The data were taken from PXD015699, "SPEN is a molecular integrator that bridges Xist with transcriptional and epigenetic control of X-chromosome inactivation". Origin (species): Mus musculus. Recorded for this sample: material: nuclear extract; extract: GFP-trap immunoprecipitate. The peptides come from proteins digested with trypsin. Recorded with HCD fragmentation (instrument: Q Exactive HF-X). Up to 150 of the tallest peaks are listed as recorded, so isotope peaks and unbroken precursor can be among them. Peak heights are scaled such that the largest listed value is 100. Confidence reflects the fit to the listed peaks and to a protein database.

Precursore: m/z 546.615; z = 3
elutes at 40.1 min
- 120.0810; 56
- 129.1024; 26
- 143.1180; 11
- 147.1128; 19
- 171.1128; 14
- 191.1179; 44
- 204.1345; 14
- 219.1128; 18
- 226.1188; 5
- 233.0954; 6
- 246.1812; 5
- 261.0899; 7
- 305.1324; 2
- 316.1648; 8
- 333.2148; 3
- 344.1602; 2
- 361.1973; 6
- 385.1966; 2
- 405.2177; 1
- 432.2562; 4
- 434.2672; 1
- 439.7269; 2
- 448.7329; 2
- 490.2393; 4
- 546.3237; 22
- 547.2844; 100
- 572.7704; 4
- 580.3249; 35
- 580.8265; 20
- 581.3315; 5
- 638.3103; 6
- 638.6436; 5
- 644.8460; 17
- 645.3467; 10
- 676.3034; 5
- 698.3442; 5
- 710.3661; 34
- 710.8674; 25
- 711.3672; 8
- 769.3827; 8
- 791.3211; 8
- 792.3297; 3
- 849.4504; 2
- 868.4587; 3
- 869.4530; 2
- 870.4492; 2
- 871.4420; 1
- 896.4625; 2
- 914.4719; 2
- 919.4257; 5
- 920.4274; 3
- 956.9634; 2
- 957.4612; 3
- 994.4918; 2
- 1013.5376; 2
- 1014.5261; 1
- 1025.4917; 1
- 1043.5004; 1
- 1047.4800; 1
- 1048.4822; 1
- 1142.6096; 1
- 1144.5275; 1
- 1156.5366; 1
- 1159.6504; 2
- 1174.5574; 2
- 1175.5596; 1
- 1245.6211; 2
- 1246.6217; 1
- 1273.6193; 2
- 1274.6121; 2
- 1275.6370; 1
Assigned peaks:
147.1128	y1 +K
246.1812	y2 +V
333.2148	y3 +S
1159.6504	y11
580.3249	y11^2+
644.8460	y12^2+ +E
710.3661	y13^2+ +M
219.1128	b2 +AF
129.1024	y1-H2O
1142.6096	y11-NH3
191.1179	a2
233.0954	internal-ME-CO
261.0899	internal-ME
120.0810	immonium F
580.8265	y11^2+ isotope
581.3315	y11^2+ 2nd isotope
645.3467	y12^2+ isotope
710.8674	y13^2+ isotope
711.3672	y13^2+ 2nd isotope
Sequence: AFMEPLRSNASTSVK, probability 99%
PTMs: none
Formula: C70H116N20O23S
Matched intensity: 53%
Backbone bonds with an ion: 6 of 14
Observed mass: 1636.823 Da
Order taken from the database: A1-F2, P5-T12